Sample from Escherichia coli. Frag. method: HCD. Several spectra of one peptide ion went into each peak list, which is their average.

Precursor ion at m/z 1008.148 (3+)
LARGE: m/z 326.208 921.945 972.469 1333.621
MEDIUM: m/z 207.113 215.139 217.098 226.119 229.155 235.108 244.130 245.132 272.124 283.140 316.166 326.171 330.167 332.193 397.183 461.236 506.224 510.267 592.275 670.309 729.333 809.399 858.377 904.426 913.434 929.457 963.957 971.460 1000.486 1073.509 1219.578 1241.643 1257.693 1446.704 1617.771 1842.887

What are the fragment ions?
332.193 is y3 +NAK, 461.236 is y4 +E, 592.275 is y5 +M, 729.333 is y6 +H, 858.377 is y7 +E, 971.460 is y8 +L, 1219.578 is y10 +FT, 1333.621 is y11 +N, 1446.704 is y12 +I, 1617.771 is y14 +GN, 1842.887 is y16 +PQ, 921.945 is y16++, 972.469 is y17++ +T, 235.108 is b2 +FS, 506.224 is b5 +VGD, 913.434 is y16-NH3++, 963.957 is y17-NH3++, 217.098 is b2-H2O, 316.166 is b3-H2O, 207.113 is a2, 215.139 is TL internal, 226.119 is PQ internal, 244.130 is SVG internal, 245.132 is LM internal, 272.124 is VGD internal, 283.140 is PQG internal, 330.167 is SLE internal, 397.183 is PQGN internal, 510.267 is PQGNI internal

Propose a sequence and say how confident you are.
FSVGDSLELMTPQGNINFTLEHMENAK, 99%

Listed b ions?
b2 and b5.